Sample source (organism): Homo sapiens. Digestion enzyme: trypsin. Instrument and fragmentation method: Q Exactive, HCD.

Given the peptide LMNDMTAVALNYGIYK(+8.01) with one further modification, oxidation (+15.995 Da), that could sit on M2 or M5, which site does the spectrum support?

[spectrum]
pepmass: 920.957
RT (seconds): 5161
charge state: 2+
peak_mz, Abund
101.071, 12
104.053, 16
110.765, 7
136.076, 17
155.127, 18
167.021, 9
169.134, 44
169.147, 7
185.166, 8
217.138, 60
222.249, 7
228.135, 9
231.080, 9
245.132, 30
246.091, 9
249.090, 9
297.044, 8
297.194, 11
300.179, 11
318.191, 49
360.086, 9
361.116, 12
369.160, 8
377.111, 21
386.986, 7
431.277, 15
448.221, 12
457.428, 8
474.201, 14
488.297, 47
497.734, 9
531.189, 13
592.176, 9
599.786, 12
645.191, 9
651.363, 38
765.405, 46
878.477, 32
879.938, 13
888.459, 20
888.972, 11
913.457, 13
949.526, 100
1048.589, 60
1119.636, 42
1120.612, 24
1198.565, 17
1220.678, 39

The observation of b2 at 245.132 and b4 at 474.201 is consistent with M5 and inconsistent with M2. The peptide is LMNDM(+15.99)TAVALNYGIYK(+8.01); the site is M5.

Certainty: 99%
Fragment annotation:
  104.053 Imm-M
  136.076 Imm-Y
  155.127 y1
  217.138 a2
  228.135 internal LN
  231.080 internal M(+15.99)T-H2O
  245.132 b2
  246.091 internal MN
  249.090 internal M(+15.99)T
  300.179 y2-H2O
  318.191 y2
  361.116 internal MND
  377.111 internal NDM(+15.99)
  431.277 y3
  448.221 internal LNYG
  474.201 b4
  488.297 y4
  651.363 y5
  765.405 y6
  878.477 y7
  949.526 y8
  1048.589 y9
  1119.636 y10
  1220.678 y11